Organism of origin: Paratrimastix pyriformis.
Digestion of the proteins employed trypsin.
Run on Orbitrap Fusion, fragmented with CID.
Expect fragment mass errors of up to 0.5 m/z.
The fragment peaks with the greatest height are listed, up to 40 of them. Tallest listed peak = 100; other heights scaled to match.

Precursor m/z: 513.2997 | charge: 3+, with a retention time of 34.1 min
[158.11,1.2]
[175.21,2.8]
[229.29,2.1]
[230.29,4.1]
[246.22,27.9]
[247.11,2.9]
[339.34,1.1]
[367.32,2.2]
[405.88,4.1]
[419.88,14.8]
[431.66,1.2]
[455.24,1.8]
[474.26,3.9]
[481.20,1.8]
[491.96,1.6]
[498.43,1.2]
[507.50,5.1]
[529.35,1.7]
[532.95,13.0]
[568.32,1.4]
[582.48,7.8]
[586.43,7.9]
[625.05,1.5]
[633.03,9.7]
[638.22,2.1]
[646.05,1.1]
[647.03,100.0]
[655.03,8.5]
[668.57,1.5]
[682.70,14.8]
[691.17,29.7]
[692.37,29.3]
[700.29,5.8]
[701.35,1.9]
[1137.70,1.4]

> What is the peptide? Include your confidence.
* [TMT6plex]-HNK[TMT6plex]PEVEAR (very high)

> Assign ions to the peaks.
y1 at 175.21 | y2 at 246.22 | b1 at 367.32 | b3(2+) at 419.88 | y4 at 474.26 | parent-H2O(3+) at 507.50 | b5(2+) at 532.95 | b6(2+) at 582.48 | b7(2+) at 647.03 | b8(2+) at 682.70 | y6 at 700.29 | y6 iso1 at 701.35

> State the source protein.
Actin-related protein 2/3 complex subunit 4 (PAPYR_2149, A0ABQ8UVG5), residues 529 to 537.

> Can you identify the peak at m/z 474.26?
Ion y4 is the peak at m/z 474.26: the last 4 residues (VEAR), charge 1+.

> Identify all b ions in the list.
b1, b3, b5, b6, b7 and b8.